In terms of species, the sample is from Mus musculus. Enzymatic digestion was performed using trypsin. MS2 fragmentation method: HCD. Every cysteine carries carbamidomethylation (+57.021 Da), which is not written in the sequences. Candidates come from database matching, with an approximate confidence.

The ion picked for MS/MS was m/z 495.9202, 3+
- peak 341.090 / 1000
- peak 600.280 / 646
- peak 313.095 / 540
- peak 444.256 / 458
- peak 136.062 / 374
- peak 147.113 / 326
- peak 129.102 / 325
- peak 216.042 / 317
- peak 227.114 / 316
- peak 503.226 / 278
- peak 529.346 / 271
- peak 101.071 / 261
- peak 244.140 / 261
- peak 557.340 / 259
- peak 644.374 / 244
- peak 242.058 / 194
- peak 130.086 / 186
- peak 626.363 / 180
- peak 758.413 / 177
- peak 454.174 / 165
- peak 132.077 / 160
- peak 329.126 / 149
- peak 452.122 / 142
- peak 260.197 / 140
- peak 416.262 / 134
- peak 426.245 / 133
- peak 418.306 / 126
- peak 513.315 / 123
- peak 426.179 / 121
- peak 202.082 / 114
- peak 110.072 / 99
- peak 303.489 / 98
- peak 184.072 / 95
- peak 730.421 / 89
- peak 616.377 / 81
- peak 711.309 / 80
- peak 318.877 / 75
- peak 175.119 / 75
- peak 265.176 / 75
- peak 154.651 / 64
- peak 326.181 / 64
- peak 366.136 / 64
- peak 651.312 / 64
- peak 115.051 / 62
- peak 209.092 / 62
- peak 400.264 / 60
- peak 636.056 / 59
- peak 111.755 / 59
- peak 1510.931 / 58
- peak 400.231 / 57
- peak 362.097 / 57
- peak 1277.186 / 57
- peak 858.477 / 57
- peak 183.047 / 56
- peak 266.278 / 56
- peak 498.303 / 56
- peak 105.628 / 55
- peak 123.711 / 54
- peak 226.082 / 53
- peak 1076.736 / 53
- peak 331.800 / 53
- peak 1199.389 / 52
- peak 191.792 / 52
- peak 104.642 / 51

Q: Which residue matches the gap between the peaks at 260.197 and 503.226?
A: A difference of 243.029 is observed; it matches tyrosine (Y) with phosphorylation, residue mass 243.030.

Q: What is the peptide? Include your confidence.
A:
- SRVTLSNQPY(ph)IK: 99%

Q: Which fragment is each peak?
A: {"immonium Q": 101.071, "y1-18": 129.102, "y1-17": 130.086, "y1": 147.113, "immonium Y(ph)": 216.042, "b2-17": 227.114, "b2": 244.140, "y2": 260.197, "b3-17": 326.181, "a4": 416.262, "b4-18": 426.245, "b4": 444.256, "internal PY(ph)I": 454.174, "y3": 503.226, "a5": 529.346, "b5": 557.340, "y4": 600.280, "a6": 616.377, "b6-18": 626.363, "b6": 644.374, "y5-17": 711.309, "a7": 730.421, "b7": 758.413}

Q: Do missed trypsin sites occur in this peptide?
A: The sequence shows 1: after R2.

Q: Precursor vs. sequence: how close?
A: m/z calculated: 495.9202. Resulting error: 0.0 ppm.